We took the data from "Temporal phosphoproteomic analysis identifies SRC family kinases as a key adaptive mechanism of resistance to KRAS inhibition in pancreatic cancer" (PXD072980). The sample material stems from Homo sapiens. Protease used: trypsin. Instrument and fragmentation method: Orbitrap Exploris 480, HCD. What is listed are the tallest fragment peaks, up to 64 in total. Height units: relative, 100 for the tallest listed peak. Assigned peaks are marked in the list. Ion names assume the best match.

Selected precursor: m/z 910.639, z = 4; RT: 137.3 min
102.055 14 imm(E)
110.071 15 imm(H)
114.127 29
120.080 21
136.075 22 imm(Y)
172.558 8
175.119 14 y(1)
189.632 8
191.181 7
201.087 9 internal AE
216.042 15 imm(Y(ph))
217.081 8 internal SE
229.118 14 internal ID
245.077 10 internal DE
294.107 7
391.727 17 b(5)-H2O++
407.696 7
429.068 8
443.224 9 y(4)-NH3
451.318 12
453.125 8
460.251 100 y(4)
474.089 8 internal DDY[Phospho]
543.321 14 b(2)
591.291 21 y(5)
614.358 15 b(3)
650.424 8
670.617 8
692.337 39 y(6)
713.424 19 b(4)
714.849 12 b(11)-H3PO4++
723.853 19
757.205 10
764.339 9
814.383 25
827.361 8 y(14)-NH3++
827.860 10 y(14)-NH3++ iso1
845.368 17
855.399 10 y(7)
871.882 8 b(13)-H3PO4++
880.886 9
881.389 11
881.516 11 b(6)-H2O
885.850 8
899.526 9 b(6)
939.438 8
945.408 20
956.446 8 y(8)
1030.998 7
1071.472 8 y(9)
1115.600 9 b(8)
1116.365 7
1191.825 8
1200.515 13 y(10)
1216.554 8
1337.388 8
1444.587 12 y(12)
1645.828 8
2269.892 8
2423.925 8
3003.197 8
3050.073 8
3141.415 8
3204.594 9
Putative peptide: [TMTpro]-THAVSVSET[Phospho]DDY[Phospho]AEIIDEEDTYTMPSTR (85%); alternatively [TMTpro]-THAVS[Phospho]VSETDDY[Phospho]AEIIDEEDTYTMPSTR (5%); alternatively [TMTpro]-THAVSVS[Phospho]ETDDY[Phospho]AEIIDEEDTYTMPSTR (5%)
Modifications: a TMTpro tag on the N-terminus, phosphorylation on T9 and phosphorylation on Y12 | Elemental formula: C141[13C]7H230N34[15N]2O64P2S | Theoretical neutral mass: 3638.5221 Da | Matched intensity: 57% | Taxon: Homo sapiens | Observed mass: 3638.527 Da | Order taken from the database: T1-H2, S5-V6, S7-E8, T9-I16, D17-E18, P25-T27